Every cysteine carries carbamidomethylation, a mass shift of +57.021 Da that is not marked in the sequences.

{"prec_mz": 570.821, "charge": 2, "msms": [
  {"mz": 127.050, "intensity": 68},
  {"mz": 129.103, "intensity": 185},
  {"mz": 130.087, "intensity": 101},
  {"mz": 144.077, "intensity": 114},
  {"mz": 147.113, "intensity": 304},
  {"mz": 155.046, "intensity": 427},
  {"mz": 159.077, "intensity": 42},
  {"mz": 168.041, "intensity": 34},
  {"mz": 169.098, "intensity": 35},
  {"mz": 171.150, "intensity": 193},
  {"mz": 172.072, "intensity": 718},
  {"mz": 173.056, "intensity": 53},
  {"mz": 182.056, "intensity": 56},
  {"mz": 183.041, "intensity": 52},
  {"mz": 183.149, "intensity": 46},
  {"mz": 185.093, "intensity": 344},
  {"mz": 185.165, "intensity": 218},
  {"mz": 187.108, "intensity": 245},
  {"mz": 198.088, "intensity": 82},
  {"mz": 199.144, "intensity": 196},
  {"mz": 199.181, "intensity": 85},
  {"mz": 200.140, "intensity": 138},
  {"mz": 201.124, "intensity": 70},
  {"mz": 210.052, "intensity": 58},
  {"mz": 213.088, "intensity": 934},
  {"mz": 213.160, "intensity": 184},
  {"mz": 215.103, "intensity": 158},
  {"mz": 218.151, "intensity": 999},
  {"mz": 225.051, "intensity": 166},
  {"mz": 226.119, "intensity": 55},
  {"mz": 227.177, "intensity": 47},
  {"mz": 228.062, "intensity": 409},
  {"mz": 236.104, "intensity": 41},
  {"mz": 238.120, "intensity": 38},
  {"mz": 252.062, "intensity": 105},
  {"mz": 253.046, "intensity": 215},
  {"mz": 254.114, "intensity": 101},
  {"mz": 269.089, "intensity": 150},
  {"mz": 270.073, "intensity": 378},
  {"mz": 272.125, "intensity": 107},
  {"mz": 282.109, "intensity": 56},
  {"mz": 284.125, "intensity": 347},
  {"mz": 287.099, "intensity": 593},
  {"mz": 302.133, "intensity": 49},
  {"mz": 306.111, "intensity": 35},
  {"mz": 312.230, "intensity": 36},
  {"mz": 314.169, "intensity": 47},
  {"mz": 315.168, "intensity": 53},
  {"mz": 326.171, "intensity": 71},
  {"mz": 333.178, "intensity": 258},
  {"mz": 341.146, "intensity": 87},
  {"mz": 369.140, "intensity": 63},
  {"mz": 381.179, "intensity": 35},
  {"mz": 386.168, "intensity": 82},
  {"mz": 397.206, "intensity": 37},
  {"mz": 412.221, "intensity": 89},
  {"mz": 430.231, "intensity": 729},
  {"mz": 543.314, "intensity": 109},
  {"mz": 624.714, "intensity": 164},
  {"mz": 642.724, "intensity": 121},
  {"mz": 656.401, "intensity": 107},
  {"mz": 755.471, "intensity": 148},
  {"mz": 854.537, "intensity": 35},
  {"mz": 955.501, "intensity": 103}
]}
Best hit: NGDVVLIPDAK
Match probability: 50%
Also possible: NGDVVLLPDAK (confidence 50%)
These differ only by I and L, which have the same mass.
Precursor neutral mass: 1139.627 Da
Assignments (first sequence): 218.151: y2, 213.088: internal-PD, 430.231: y4, 172.072: b2, 287.099: b3, 155.046: b2-NH3, 270.073: b3-NH3, 284.125: internal-PDA, 185.093: internal-PD-CO, 147.113: y1, 333.178: y3, 187.108: internal-DV-CO, 185.165: internal-VL-CO, 199.144: internal-VV, 171.150: internal-VV-CO, 129.103: y1-H2O, 213.160: internal-VL, 215.103: internal-DV, 269.089: b3-H2O, 755.471: y7, 200.140: y2-H2O, 144.077: a2, 543.314: y5, 272.125: internal-GDV, 656.401: y6, 130.087: y1-NH3, 412.221: y4-H2O, 199.181: internal-LI-CO, 386.168: b4, 326.171: internal-IPD, 201.124: y2-NH3, 369.140: b4-NH3, 315.168: y3-H2O, 173.056: internal-GD, 227.177: internal-LI, 397.206: internal-IPDA, 312.230: internal-VVL, 854.537: y8

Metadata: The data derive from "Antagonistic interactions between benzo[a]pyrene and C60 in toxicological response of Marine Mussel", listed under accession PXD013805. Derived from Mytilus galloprovincialis. Conditions of this sample: material: digestive gland. The proteins were cleaved with trypsin. These spectra were measured on LTQ Orbitrap Velos.